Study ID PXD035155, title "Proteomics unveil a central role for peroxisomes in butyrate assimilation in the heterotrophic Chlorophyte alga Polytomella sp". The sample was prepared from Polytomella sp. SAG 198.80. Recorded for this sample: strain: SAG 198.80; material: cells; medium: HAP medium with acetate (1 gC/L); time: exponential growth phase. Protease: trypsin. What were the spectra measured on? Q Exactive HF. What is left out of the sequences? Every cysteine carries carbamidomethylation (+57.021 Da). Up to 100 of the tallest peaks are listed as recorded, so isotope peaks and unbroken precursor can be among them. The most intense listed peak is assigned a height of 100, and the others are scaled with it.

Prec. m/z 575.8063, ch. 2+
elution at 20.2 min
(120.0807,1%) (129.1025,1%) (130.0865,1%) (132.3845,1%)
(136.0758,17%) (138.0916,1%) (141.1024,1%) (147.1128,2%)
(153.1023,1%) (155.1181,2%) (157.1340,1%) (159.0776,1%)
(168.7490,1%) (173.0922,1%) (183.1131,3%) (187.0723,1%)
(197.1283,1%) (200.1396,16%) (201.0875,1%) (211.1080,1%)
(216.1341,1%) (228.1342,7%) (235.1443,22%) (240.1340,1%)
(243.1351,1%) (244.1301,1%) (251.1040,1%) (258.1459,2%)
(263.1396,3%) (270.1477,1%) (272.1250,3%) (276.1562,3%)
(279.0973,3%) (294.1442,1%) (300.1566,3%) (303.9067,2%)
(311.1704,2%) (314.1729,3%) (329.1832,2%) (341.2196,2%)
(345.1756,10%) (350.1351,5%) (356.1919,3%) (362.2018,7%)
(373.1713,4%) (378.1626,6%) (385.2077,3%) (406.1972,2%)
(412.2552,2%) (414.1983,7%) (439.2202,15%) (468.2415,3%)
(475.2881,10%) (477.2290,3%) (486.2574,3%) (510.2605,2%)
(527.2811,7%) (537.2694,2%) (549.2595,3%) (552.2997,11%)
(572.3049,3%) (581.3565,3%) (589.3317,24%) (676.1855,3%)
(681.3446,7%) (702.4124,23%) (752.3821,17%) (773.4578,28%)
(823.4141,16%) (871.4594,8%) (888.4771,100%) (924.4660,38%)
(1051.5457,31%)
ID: VYDALNLQSK (confidence 0.99)
Chemical formula: C51H83N13O17
Monoisotopic mass: 1149.6030 Da
Share of listed intensity explained: 67%
Bond coverage: 8 of 9
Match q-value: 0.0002
Protein match: Mitochondrial ATP synthase subunit ASA5 (E6PBK7)
Protein positions: 87-96
Peak assignments:
y1-H2O	129.1025
y1-NH3	130.0865
imm Y	136.0758
y1	147.1128
internal DA-CO	159.0776
internal DA	187.0723
internal LN-CO	200.1396
y2-H2O	216.1341
internal LN	228.1342
a2	235.1443
internal YD-CO	251.1040
b2	263.1396
internal YD	279.0973
internal DAL	300.1566
internal LQS-H2O	311.1704
internal LQS	329.1832
internal LNL	341.2196
y3-NH3	345.1756
internal YDA	350.1351
internal NLQ	356.1919
y3	362.2018
b3	378.1626
internal ALNL	412.2552
internal DALN	414.1983
y4	475.2881
y5-NH3	572.3049
y5	589.3317
y6	702.4124
y7	773.4578
y8-NH3	871.4594
y8	888.4771
y9	1051.5457